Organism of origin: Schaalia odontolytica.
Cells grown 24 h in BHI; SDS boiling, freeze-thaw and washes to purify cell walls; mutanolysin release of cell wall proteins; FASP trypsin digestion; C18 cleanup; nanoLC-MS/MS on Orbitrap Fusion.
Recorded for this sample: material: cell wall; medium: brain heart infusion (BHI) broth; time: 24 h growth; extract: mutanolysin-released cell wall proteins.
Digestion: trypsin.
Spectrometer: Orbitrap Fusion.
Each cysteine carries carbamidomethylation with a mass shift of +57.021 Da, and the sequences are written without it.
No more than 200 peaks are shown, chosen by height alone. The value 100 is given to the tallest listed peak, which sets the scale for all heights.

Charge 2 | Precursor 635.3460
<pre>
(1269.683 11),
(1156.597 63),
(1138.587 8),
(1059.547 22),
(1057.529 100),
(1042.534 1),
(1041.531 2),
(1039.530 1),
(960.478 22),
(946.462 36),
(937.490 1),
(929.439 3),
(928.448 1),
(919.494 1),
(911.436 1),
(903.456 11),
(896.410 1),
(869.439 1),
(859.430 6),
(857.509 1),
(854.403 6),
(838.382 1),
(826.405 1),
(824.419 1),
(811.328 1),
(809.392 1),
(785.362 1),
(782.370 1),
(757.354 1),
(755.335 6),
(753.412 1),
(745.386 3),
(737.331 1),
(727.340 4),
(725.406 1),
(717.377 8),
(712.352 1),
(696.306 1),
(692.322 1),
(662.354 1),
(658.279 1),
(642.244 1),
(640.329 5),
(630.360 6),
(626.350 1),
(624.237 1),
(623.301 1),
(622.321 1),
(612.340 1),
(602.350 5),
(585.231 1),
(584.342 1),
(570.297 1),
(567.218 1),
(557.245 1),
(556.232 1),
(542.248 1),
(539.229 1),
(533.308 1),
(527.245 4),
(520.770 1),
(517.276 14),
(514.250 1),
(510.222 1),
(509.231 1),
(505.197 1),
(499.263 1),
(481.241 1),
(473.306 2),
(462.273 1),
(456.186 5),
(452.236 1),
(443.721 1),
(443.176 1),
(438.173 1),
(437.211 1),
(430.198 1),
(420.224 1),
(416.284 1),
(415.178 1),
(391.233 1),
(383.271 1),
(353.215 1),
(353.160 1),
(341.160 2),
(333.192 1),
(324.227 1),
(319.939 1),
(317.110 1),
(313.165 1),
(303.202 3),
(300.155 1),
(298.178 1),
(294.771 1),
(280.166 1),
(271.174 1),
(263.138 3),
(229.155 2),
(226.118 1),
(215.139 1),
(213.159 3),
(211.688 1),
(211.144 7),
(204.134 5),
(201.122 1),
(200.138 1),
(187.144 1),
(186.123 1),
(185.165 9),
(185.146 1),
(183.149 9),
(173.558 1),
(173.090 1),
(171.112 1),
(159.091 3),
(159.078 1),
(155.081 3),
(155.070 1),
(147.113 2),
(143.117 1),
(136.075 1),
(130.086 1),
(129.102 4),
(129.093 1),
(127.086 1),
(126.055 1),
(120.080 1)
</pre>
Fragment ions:
147.113 y1 +K
333.192 y2 +W
420.224 y3 +S
517.276 y4 +P
630.360 y5 +L
745.386 y6 +D
859.430 y7 +N
946.462 y8 +S
1059.547 y9 +L
1156.597 y10 +P
211.144 b2 +IP
324.227 b3 +L
640.329 b6 +SND
753.412 b7 +L
937.490 b9 +PS
129.102 y1-H2O
130.086 y1-NH3
499.263 y4-H2O
928.448 y8-H2O
929.439 y8-NH3
1041.531 y9-H2O
1138.587 y10-H2O
622.321 b6-H2O
623.301 b6-NH3
919.494 b9-H2O
183.149 a2
1269.683 p
201.122 int(LS)
280.166 int(PLS-H2O)
298.178 int(PLS)
317.110 int(SND)
527.245 int(PLSND)
159.091 W immonium
1042.534 y9-H2O isotope
Sequence: IPLSNDLPSWK 99%
Modifications: none
Calculated mass: 1268.6765 Da
Error: +0.8 ppm
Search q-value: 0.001
Residues whose order the peaks leave open: none